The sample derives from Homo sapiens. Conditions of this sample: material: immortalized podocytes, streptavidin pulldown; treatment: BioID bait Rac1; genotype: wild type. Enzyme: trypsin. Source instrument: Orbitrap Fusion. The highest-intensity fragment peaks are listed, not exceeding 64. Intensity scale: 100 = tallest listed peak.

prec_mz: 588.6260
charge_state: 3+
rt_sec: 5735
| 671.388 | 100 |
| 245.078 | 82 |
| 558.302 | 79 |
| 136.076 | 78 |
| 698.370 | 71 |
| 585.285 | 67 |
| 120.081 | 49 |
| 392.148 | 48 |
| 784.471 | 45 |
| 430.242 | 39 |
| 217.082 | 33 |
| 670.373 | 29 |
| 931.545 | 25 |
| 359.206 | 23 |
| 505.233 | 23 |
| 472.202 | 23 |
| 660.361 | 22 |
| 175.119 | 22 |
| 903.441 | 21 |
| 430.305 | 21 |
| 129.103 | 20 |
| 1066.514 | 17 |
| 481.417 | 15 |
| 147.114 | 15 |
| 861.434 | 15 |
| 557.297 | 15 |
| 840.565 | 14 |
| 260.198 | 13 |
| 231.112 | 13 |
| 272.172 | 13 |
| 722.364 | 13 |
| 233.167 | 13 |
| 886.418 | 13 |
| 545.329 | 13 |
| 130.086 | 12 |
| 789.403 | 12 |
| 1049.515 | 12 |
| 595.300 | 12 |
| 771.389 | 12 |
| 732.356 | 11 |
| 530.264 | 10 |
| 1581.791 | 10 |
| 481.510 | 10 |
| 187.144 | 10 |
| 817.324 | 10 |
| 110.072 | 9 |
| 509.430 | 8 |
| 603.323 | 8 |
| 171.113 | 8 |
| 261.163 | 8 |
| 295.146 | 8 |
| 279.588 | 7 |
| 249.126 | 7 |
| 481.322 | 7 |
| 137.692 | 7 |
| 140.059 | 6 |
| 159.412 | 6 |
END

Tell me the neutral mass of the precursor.
Mass (neutral) 1762.856 Da, computed as (m/z − 1.00728) × 3.

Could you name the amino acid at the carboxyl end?
K (lysine).

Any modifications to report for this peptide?
Yes. Reportable: carboxymethylation on C4 and deamidation on N11.

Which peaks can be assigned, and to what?
y1 = 147.114, y2 = 260.198, y3^2 = 187.144, y4 = 430.305, y5 = 545.329, y6 = 660.361, y7 = 789.403, y8 = 903.441, y9 = 1066.514, b4 = 472.202, b5 = 585.285, b6 = 698.370, b7 = 861.434, y1-18 = 129.103, y1-17 = 130.086, y7-18 = 771.389, y8-17 = 886.418, a6 = 670.373, Y immonium = 136.076

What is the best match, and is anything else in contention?
RGPC(+58.01)IIYNEDN(+0.98)GIIK (confidence 99%)

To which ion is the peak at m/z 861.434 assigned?
What appears at m/z 861.434 is b7, namely the first 7 residues (RGPCIIY), charge 1+.

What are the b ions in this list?
b4, b5, b6 and b7.

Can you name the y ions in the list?
y1, y2, y3, y4, y5, y6, y7, y8 and y9.